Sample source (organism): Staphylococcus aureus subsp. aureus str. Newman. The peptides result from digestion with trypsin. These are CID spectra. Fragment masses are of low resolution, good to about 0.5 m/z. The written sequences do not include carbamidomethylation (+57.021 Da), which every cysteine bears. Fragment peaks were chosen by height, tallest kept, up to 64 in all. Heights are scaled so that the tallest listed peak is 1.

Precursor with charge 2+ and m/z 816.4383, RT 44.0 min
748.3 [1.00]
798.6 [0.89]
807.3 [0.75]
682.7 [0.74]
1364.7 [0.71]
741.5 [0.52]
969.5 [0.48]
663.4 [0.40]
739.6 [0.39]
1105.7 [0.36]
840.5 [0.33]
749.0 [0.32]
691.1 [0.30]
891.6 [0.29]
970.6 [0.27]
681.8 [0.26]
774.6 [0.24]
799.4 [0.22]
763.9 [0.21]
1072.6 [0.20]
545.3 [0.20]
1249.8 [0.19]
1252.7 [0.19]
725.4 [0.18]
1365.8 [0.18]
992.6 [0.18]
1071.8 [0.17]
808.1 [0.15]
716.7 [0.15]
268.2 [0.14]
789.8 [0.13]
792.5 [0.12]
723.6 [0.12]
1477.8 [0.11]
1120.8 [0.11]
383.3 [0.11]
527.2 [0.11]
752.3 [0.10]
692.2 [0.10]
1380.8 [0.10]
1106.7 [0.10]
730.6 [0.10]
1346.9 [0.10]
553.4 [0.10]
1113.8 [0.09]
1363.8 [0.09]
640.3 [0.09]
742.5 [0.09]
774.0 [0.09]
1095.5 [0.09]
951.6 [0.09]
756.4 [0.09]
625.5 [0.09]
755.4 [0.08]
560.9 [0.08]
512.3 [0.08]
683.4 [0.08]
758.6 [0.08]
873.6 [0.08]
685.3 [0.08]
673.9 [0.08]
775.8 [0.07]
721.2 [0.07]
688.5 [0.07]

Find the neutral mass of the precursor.
The value is 1630.862 Da, the product of (m/z − 1.00728) and 2.

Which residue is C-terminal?
K, lysine.

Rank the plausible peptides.
  K[Label:13C(6)15N(2)]DQFK[Label:13C(6)15N(2)]EVTQEDLK[Label:13C(6)15N(2)] (confidence 0.99)

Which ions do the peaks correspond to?
268.2 y2, 383.3 y3, 512.3 y4, 553.4 y9++, 560.9 b9++, 625.5 b10++, 640.3 y5, 663.4 b5, 673.9 b11-H2O++, 691.1 y11++, 739.6 b12++ or y12-H2O++, 741.5 y6, 742.5 y6 isotope, 748.3 y12++, 774.6 b6-H2O, 792.5 b6, 807.3 parent-H2O++, 840.5 y7, 873.6 b7-H2O, 891.6 b7, 969.5 y8, 970.6 y8 isotope, 992.6 b8, 1105.7 y9, 1106.7 y9 isotope, 1249.8 b10, 1252.7 y10, 1364.7 b11, 1365.8 b11 isotope, 1380.8 y11, 1477.8 b12

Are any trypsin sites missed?
No, none.

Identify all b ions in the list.
b5, b6, b7, b8, b9, b10, b11 and b12.

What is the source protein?
Alkyl hydroperoxide reductase C (ahpC, P0A0B5), residues 20 to 32.

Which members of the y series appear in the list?
y2, y3, y4, y5, y6, y7, y8, y9, y10, y11 and y12.